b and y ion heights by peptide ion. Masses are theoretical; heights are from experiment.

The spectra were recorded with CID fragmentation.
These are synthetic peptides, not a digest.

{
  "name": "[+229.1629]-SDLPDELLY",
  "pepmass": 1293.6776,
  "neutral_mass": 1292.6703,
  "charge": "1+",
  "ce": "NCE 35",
  "MZ": [432.229,545.313,642.366,749.372,757.393,862.456,886.436,999.520,1112.604],
  "ab": [30,25,2,3,57,4,47,71,100],
  "ann": ["b2","b3","b4","y6","b5","y7","b6","b7","b8"]
}

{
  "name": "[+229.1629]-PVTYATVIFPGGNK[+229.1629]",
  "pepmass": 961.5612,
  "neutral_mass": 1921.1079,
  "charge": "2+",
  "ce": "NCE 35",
  "MZ": [376.276,426.291,490.319,527.339,547.340,604.362,690.402,701.414,748.919,761.440,848.483,862.487,1060.635,1074.640,1161.683,1221.708,1232.720,1318.761,1395.783,1496.831,1546.847,1595.899],
  "ab": [18,9,2,15,4,5,16,100,1,22,50,30,9,43,13,24,17,1,8,7,2,3],
  "ann": ["y1","b2","y2","b3","y3","y4","b4","y5","y12(2+)","b5","y6","b6","y8","b8","y9","b9","y10","b10","y11","y12","b13","y13"]
}

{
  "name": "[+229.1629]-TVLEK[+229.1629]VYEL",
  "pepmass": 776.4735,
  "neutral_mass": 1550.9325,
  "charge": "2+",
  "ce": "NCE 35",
  "MZ": [331.218,430.286,515.339,543.370,564.873,646.405,672.413,710.926,880.534,1009.577,1029.671,1122.661,1128.739,1221.729],
  "ab": [7,9,19,7,46,35,13,100,11,8,2,11,2,7],
  "ann": ["b1","b2","b5(2+)","b3","b6(2+)","b7(2+)","b4","b8(2+)","y5","y6","b5","y7","b6","y8"]
}

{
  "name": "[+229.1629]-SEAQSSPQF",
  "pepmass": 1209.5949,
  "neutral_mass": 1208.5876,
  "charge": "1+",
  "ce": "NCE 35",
  "MZ": [391.198,446.245,517.282,645.341,693.320,732.373,764.357,819.405,916.457,1044.516],
  "ab": [3,13,12,34,1,37,3,100,2,35],
  "ann": ["y3","b2","b3","b4","y6","b5","y7","b6","b7","b8"]
}

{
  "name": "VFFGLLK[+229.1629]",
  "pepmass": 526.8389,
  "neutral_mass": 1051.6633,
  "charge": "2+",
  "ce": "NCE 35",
  "MZ": [247.144,376.276,394.213,403.771,451.234,477.305,489.360,564.318,602.444,659.465,677.402,806.534],
  "ab": [9,92,9,43,7,10,100,46,20,27,51,19],
  "ann": ["b2","y1","b3","y5(2+)","b4","y6(2+)","y2","b5","y3","y4","b6","y5"]
}

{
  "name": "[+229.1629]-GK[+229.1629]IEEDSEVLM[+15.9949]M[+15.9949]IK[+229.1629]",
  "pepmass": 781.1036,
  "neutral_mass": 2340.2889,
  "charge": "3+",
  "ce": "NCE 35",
  "MZ": [287.192,322.728,376.276,379.270,392.219,443.792,448.761,489.360,498.295,508.313,565.827,606.332,609.343,636.395,644.450,673.864,723.398,728.367,757.534,853.458,886.576,896.515,926.975,983.518,995.583,1015.619,1028.060,1124.626,1130.646,1211.658,1217.678,1326.685,1346.720,1445.789,1455.727,1558.873],
  "ab": [1,1,43,2,5,14,3,21,2,5,100,1,7,19,3,44,78,4,2,42,3,17,26,33,4,2,4,1,4,12,2,2,6,7,1,4],
  "ann": ["b1","b2(2+)","y1","b3(2+)","y4(2+)","b4(2+)","y5(2+)","y2","y6(2+)","b5(2+)","b6(2+)","y8(2+)","b7(2+)","y3","b2","b8(2+)","b9(2+)","y10(2+)","b3","b11(2+)","b4","y5","b12(2+)","b13(2+)","y6","b5","y13(2+)","y7","b6","y8","b7","y9","b8","b9","y10","b10"]
}

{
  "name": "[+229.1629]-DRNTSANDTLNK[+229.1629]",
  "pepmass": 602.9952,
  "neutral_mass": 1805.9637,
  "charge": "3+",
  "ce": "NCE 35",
  "MZ": [345.197,376.276,490.319,494.754,552.268,596.822,659.333,704.450,716.389,731.894,819.477],
  "ab": [6,12,25,9,100,12,12,38,9,6,3],
  "ann": ["b1","y1","y2","b7(2+)","b8(2+)","y9(2+)","b10(2+)","y4","b4","y11(2+)","y5"]
}

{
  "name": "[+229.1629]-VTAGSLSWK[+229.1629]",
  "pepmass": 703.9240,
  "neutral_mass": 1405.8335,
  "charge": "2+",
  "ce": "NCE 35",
  "MZ": [329.239,376.276,430.286,501.323,558.345,562.355,645.377,649.387,758.461,762.471,845.493,849.503,906.525,977.562,1031.572,1078.609],
  "ab": [39,33,27,22,16,32,26,48,23,19,24,17,48,34,6,100],
  "ann": ["b1","y1","b2","b3","b4","y2","b5","y3","b6","y4","b7","y5","y6","y7","b8","y8"]
}

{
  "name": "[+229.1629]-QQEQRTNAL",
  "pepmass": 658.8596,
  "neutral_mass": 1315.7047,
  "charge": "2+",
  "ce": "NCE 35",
  "MZ": [287.669,317.182,351.698,358.229,416.220,418.230,450.248,480.249,486.287,500.772,557.794,574.331,593.312,615.330,702.389,743.389,831.432,899.490,959.490,1000.537],
  "ab": [2,3,1,18,2,2,27,3,21,7,56,8,46,100,61,18,9,3,23,2],
  "ann": ["y5(2+)","y3","y6(2+)","b1","y7(2+)","y4","b5(2+)","y8(2+)","b2","b6(2+)","b7(2+)","y5","b8(2+)","b3","y6","b4","y7","b5","y8","b6"]
}

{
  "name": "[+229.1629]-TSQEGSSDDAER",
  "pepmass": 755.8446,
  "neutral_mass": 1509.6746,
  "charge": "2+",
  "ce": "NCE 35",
  "MZ": [304.162,331.218,375.199,418.250,418.673,490.226,546.308,547.223,605.253,675.351,692.285,732.373,819.405,836.338,906.437,965.381,1021.464,1093.439,1136.490,1180.471,1207.528,1336.570],
  "ab": [1,4,47,12,1,67,11,5,1,36,4,27,7,36,5,5,100,11,74,12,5,19],
  "ann": ["y2","b1","y3","b2","y8(2+)","y4","b3","y10(2+)","y5","b4","y6","b5","b6","y8","b7","y9","b8","y10","b9","y11","b10","b11"]
}